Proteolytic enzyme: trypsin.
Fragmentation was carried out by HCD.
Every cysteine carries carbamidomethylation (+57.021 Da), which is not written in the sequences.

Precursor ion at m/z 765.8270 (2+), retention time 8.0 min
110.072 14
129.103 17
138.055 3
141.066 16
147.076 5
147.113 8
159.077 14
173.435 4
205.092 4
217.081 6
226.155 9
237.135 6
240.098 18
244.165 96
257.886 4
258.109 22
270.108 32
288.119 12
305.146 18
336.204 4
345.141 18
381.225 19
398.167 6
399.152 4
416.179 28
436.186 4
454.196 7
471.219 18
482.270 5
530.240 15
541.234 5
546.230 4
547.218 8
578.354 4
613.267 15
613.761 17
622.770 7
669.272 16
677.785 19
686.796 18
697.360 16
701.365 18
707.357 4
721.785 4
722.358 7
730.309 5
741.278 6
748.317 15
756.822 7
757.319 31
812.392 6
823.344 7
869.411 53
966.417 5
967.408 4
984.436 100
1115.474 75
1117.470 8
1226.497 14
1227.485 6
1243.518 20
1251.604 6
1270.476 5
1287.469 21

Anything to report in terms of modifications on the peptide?
Nope.

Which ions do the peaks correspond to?
110.07 -> immonium H | 129.10 -> y1-18 | 141.07 -> b2-18 | 147.11 -> y1 | 159.08 -> b2 | 217.08 -> internal SE | 226.16 -> y2-18 | 240.10 -> internal EQ-18 | 244.17 -> y2 | 258.11 -> internal EQ | 270.11 -> b3-18 | 288.12 -> b3 | 345.14 -> internal SEQ | 381.23 -> y3 | 398.17 -> b4-18 | 399.15 -> b4-17 | 416.18 -> b4 | 482.27 -> y4 | 547.22 -> b5 | 613.27 -> y11-18^2 | 613.76 -> y11-17^2 | 677.79 -> y12-18^2 | 686.80 -> y12^2 | 697.36 -> y6 | 721.79 -> y13-17^2 | 730.31 -> y13^2 | 756.82 -> prec-18^2 | 757.32 -> prec-17^2 | 812.39 -> y7 | 869.41 -> y8 | 966.42 -> y9-18 | 967.41 -> y9-17 | 984.44 -> y9 | 1115.47 -> y10 | 1226.50 -> y11-17 | 1243.52 -> y11 | 1270.48 -> b12-17

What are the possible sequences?
ASEQMDGDNTTHPK (confidence 99%)

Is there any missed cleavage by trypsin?
Zero.

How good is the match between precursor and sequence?
The calculated m/z is 765.8281, so the error is -1.4 ppm.